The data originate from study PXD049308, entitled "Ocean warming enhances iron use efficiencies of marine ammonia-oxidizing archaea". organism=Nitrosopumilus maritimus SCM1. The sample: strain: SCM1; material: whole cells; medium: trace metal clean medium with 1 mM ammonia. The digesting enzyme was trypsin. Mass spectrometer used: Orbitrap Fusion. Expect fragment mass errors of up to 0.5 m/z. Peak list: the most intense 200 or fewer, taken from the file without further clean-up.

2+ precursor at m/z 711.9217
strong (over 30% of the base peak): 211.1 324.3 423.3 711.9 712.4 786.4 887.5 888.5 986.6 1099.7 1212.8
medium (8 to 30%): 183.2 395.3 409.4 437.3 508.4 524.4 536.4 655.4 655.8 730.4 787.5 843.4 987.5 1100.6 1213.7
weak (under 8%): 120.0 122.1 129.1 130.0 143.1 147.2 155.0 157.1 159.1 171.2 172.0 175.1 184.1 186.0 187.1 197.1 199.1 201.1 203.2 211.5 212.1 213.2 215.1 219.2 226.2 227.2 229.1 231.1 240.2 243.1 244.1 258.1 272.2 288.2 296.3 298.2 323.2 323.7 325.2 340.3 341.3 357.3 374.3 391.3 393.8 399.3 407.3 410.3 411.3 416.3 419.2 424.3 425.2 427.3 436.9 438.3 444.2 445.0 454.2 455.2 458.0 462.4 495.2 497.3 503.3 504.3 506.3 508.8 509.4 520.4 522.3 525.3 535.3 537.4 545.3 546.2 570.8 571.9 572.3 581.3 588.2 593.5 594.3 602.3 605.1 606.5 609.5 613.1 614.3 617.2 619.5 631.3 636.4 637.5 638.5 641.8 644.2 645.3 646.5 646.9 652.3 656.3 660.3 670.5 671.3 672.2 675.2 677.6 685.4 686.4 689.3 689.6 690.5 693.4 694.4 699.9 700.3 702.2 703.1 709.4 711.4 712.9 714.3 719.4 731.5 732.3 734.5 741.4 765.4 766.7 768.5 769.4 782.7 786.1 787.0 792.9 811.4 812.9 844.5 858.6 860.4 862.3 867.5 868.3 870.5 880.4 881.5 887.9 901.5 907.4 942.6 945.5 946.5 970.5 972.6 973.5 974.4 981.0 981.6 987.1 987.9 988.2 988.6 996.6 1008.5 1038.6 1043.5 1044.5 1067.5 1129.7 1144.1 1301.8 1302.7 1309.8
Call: IPLLVTPGSEQIR 0.99
Modified residues: none | Formula: C64H111N17O19 | Monoisotopic mass: 1421.8242 Da | Bond coverage: 11 of 12 | From protein: Aconitate hydratase (Nmar_1482, A9A4S4) | Protein positions: 387-399 | Protein's organism: Nitrosopumilus maritimus | Neutral mass: 1421.829 Da | Residues the ladder does not order: G8-S9
Assigned peaks:
175.1 y1
183.2 a2
211.1 b2
288.2 y2
324.3 b3
409.4 a4
416.3 y3
437.3 b4
438.3 b4 iso1
508.4 a5
536.4 b5
537.4 b5 iso1
545.3 y4
637.5 b6
655.4 y12^2
734.5 b7
786.4 y7
887.5 y8
986.6 y9
1099.7 y10
1100.6 y10 iso1
1212.8 y11
1213.7 y11 iso1
1309.8 y12